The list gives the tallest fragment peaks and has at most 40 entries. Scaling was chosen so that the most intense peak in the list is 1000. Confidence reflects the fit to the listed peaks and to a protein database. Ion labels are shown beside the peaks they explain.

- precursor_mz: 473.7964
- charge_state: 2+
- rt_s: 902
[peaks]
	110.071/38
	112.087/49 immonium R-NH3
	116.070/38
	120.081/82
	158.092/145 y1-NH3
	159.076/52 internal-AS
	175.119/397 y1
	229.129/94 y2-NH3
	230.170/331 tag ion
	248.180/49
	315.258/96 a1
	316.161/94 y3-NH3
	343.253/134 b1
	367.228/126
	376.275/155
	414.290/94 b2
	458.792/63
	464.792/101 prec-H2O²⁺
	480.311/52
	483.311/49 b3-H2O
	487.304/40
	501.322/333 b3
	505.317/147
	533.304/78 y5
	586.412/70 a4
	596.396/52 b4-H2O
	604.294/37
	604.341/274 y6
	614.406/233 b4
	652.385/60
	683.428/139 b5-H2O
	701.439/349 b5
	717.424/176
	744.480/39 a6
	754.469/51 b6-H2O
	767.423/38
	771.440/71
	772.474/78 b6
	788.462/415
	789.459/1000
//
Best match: [+229.1629]-LASISAR
Confidence in the match: confident
Not ruled out: none found
PTMs: a TMT 6/10/11-plex tag on the N-terminus
Chemical formula: C38[13C]4H76N11[15N]O12
Theoretical neutral mass: 945.5810 Da
Precursor error: -2.9 ppm
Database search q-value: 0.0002
Organism: Chaetomium thermophilum
Measured neutral mass: 945.578 Da
Residues whose order the peaks leave open: none

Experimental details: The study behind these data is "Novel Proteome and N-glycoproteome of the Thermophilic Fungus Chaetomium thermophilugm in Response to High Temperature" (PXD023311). The biological material was derived from Thermochaetoides thermophila. The sample: strain: CGMCC 3.17990; material: mycelium; medium: CCM medium; time: 3 days growth; temperature: 30, 50 and 55 °C mixed in one TMT set; fraction: 10. The proteins had been digested by trypsin. Spectra were recorded on Q Exactive Plus using HCD fragmentation.